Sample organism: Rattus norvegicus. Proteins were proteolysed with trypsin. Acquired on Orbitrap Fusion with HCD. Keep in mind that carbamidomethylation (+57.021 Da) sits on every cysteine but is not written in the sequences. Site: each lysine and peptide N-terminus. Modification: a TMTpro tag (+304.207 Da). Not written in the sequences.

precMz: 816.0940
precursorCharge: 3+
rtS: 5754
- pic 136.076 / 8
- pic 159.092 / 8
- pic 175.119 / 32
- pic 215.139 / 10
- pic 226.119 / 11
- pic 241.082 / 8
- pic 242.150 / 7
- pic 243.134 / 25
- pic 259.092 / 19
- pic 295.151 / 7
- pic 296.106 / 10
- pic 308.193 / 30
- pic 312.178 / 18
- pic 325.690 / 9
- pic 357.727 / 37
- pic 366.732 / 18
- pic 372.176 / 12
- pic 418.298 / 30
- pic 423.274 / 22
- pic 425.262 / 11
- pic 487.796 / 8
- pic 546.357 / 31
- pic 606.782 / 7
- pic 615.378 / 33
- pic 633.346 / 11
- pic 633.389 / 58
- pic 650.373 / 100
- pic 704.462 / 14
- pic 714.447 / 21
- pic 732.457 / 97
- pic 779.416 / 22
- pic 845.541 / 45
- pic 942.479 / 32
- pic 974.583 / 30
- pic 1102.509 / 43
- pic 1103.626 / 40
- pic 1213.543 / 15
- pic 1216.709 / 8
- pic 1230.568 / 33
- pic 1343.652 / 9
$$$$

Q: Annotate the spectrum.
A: 175.119 (y1 +R); 312.178 (y2 +H); 425.262 (y3 +L); 650.373 (y5 +PQ); 325.690 (y5^2); 779.416 (y6 +E); 942.479 (y7 +Y); 1102.509 (y8 +C); 1230.568 (y9 +Q); 1343.652 (y10 +I); 418.298 (b1 +L); 546.357 (b2 +Q); 633.389 (b3 +S); 732.457 (b4 +V); 845.541 (b5 +L); 974.583 (b6 +E); 1103.626 (b7 +E); 1216.709 (b8 +I); 295.151 (y2-NH3); 633.346 (y5-NH3); 1213.543 (y9-NH3); 606.782 (y9-H2O^2); 615.378 (b3-H2O); 714.447 (b4-H2O); 704.462 (a4); 215.139 (LE-CO internal); 226.119 (PQ internal); 241.082 (EE-H2O internal); 242.150 (IQ internal); 243.134 (LE internal); 259.092 (EE internal); 372.176 (LEE internal); 136.076 (Y immonium)

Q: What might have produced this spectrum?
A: LQSVLEEIQCYEPQLHR - high

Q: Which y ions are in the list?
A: y1, y2, y3, y5, y6, y7, y8, y9 and y10.

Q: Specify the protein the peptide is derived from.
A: Spectrin repeat containing nuclear envelope protein 1 (Syne1, A0ABK0LEP2), residues 3204 to 3220.